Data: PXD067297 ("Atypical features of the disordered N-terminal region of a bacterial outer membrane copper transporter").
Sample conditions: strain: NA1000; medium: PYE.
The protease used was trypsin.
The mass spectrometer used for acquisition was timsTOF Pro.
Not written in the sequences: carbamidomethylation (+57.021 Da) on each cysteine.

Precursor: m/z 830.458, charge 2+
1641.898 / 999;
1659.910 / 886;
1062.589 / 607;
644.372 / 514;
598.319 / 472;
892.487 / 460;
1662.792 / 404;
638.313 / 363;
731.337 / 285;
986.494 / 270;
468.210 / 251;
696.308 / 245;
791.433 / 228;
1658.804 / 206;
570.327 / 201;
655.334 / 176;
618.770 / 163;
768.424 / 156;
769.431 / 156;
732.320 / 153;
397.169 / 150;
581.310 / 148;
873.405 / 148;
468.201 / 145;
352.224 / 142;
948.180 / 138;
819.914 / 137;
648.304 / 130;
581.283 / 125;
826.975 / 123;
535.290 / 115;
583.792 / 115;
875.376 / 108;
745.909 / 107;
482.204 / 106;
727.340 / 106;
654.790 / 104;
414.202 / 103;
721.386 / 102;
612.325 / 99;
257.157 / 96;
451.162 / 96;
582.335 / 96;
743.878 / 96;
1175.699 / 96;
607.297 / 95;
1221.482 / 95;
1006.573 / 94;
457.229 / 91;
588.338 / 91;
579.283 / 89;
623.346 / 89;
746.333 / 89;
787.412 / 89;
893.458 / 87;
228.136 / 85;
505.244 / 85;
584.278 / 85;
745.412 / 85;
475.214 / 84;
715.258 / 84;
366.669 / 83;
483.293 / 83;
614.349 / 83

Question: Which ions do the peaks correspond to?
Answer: b2 (228.136), b4-NH3 (397.169), b4 (414.202), b5-NH3 (468.210), a6 (570.327), b6-NH3 (581.283), y10 2+ (588.338), b6 (598.319), b7-NH3 (638.313), y5 (644.372), b7 (655.334), b8 (768.424), b8 isotope (769.431), y6 (791.433), y7 (892.487), y9 (1062.589), y10 (1175.699), parent (1659.910)

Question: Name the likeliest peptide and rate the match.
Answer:
* QVADALGITFQQIQK - confident, 99%

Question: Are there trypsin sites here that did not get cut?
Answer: Zero.

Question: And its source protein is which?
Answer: Xre-family transcriptional regulator (CCNA_02415, A0A0H3C9Q5), residues 34 to 48.

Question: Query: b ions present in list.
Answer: b2, b4, b6, b7 and b8.